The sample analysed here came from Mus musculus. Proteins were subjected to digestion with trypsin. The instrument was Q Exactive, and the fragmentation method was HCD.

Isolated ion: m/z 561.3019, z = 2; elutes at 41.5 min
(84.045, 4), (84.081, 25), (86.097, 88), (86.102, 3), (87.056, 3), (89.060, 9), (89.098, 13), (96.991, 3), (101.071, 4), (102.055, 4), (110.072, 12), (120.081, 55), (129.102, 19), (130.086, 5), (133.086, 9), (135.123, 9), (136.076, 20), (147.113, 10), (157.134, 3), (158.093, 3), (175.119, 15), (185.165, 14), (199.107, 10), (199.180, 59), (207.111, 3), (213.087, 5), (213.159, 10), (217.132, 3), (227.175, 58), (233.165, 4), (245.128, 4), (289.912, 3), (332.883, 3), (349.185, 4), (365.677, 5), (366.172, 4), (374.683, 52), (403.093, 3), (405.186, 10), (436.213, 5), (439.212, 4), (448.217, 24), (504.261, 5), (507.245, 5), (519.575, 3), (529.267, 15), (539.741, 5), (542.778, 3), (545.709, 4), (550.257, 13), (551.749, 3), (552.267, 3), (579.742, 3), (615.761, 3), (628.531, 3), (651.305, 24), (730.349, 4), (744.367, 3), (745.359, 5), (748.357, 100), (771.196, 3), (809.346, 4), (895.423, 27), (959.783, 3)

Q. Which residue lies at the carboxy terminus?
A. R, arginine.

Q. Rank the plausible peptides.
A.
#1 LLFPTNSSSR, probability 0.99

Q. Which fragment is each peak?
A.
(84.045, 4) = ?, (84.081, 25) = ?, (86.097, 88) = Imm-L/I, (86.102, 3) = ?, (87.056, 3) = Imm-N, (89.060, 9) = ?, (89.098, 13) = ?, (96.991, 3) = ?, (101.071, 4) = ?, (102.055, 4) = ?, (110.072, 12) = ?, (120.081, 55) = Imm-F, (129.102, 19) = ?, (130.086, 5) = ?, (133.086, 9) = ?, (135.123, 9) = ?, (136.076, 20) = ?, (147.113, 10) = ?, (157.134, 3) = ?, (158.093, 3) = y1-NH3, (175.119, 15) = y1, (185.165, 14) = ?, (199.107, 10) = internal-PT, (199.180, 59) = a2, (207.111, 3) = ?, (213.087, 5) = ?, (213.159, 10) = ?, (217.132, 3) = internal-FP-CO, (227.175, 58) = b2, (233.165, 4) = ?, (245.128, 4) = internal-FP, (289.912, 3) = ?, (332.883, 3) = ?, (349.185, 4) = y3, (365.677, 5) = y7-H2O^2, (366.172, 4) = y7-NH3^2, (374.683, 52) = y7^2, (403.093, 3) = ?, (405.186, 10) = ?, (436.213, 5) = y4, (439.212, 4) = y8-H2O^2, (448.217, 24) = y8^2, (504.261, 5) = ?, (507.245, 5) = ?, (519.575, 3) = ?, (529.267, 15) = ?, (539.741, 5) = ?, (542.778, 3) = ?, (545.709, 4) = ?, (550.257, 13) = y5, (551.749, 3) = ?, (552.267, 3) = ?, (579.742, 3) = ?, (615.761, 3) = ?, (628.531, 3) = ?, (651.305, 24) = y6, (730.349, 4) = y7-H2O, (744.367, 3) = ?, (745.359, 5) = ?, (748.357, 100) = y7, (771.196, 3) = ?, (809.346, 4) = ?, (895.423, 27) = y8, (959.783, 3) = ?

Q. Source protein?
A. Neural cell adhesion molecule L1 (L1cam, P11627), residues 241 to 250; the same sequence is also encoded elsewhere (other genes: 1).